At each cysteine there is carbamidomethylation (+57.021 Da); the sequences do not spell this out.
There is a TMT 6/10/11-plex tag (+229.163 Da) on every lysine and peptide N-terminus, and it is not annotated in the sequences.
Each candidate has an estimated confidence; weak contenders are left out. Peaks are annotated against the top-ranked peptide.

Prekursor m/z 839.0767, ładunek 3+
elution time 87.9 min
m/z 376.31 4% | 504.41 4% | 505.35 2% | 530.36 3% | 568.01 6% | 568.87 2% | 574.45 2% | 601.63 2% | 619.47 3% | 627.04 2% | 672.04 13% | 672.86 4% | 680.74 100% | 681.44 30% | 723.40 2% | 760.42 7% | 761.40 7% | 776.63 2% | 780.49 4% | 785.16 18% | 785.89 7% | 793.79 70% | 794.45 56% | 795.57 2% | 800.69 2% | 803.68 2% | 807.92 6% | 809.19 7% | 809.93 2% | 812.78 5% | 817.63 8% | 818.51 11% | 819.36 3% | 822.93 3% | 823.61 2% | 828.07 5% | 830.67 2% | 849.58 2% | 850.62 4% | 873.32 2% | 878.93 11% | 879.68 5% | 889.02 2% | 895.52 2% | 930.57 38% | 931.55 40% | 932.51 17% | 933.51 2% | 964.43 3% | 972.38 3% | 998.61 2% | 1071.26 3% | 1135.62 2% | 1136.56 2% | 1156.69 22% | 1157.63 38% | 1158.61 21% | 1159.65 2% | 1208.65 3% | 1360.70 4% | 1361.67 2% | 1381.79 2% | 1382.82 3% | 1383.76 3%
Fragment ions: 376.31 [y1], 504.41 [y2], 505.35 [y2 M+1], 568.01 [y8++], 574.45 [b4], 619.47 [y3], 680.74 [y10++], 760.42 [b5], 785.16 [y12-NH3++], 793.79 [y12++], 930.57 [b7], 1156.69 [b9], 1381.79 [b11]
Peptide: EGTGWGLPEPQGNDDNDQK - 99%
Elemental formula: C101[13C]8H165N27[15N]2O39
Bond coverage: 8 of 18
Taxon: Homo sapiens
Residues the ladder does not order: E1-G4, G6-L7, P8-E9, P10-Q11, G12-N16

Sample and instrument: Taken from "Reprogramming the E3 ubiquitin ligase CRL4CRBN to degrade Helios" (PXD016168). The sample derives from Homo sapiens. Sample details: run type: fraction series; strain: Jurkat; material: cells; health: T-cell acute lymphoblastic leukemia cell line; time: 4 hours; tmt channels: vehicle (DMSO) x3, ALV1 1 µM, ALV2 1 µM; fraction: 8. Digestion: trypsin. How were the spectra acquired? On Orbitrap Fusion Lumos, using CID. Low-resolution MS/MS; allow 0.5 m/z on fragment masses.